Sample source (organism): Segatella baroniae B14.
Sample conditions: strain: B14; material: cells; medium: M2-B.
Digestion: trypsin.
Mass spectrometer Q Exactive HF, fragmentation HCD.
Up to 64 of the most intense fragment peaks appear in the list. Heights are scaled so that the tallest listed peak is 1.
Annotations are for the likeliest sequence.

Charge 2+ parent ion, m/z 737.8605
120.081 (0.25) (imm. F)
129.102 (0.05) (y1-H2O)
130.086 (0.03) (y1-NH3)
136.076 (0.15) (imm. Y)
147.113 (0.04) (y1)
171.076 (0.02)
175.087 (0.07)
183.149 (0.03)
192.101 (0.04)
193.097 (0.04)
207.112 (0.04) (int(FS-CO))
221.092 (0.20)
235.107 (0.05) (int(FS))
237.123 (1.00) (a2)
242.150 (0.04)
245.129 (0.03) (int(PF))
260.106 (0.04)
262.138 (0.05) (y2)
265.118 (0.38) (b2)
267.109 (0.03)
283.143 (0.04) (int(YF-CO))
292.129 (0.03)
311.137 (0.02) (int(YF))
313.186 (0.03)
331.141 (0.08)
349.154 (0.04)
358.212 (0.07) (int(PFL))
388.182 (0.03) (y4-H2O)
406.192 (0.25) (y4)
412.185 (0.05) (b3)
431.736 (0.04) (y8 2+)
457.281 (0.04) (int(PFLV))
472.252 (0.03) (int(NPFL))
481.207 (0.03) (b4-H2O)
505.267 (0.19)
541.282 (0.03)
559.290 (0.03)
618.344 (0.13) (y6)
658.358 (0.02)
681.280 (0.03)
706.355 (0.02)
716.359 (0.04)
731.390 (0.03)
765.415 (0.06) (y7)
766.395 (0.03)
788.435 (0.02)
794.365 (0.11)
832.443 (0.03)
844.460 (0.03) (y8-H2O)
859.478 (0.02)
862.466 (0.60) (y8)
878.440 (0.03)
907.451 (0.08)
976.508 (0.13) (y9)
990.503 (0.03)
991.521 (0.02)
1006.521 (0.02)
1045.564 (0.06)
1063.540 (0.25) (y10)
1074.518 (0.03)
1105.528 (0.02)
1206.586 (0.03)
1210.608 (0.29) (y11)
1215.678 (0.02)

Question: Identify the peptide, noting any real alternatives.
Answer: TYFSNPFLVGSDK (prob. 99%)

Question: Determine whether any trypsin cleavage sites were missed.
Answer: Count: 0.

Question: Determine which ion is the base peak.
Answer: Ion a2 is the peak at m/z 237.123: the first 2 residues (TY), charge 1+, minus CO.

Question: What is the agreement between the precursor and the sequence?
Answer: Calculated m/z 737.8643 implies an error of -5.1 ppm.

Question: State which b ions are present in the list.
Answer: b2 and b3.